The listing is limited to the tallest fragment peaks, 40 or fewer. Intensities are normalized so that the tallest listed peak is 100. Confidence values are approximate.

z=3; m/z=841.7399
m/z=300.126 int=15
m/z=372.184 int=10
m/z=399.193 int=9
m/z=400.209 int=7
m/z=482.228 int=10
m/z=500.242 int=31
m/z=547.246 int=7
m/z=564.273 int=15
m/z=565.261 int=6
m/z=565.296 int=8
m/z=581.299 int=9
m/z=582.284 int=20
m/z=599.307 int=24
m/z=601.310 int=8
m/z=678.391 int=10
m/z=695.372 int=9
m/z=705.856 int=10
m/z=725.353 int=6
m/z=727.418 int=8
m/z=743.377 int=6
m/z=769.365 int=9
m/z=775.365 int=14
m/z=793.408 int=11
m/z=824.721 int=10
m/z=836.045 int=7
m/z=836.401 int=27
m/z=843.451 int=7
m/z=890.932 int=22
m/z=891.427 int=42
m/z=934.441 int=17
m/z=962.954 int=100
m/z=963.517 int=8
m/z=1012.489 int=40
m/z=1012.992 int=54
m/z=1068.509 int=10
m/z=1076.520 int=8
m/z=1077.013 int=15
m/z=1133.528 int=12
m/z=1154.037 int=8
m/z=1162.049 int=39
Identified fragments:
962.95,y18++
1012.99,y19++ 13C
891.43,y16++ 13C
1012.49,y19++
1162.05,y22++
500.24,b5
599.31,b6
890.93,y16++
582.28,b6-NH3
934.44,y17++
300.13,int GNQ
1077.01,y20++ 13C
1133.53,y21++
793.41,y7
705.86,y12++
372.18,b4
678.39,y6
482.23,b5-H2O
581.30,b6-H2O
769.37,y14-NH3++
399.19,int GNQV
565.30,y5
963.52,y9
1076.52,y20++
743.38,b8
725.35,b8-H2O
ID: SIGNQVGSPESGHFYGLDLYGGLR 90%
Chemical formula: C112H167N31O36
Theoretical neutral mass: 2522.2190 Da
Bond coverage: 12 of 23
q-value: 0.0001
Measured neutral mass: 2522.198 Da
Cleavage: one end was not made by the enzyme
Stretches of unproven order: S1-I2, P9-G12, H13-Y15, G16-L17, Y20-R24

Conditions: Sample details: organism: Macaca fascicularis; material: sperm. Protease used: trypsin. Mass spectrometer: timsTOF Pro.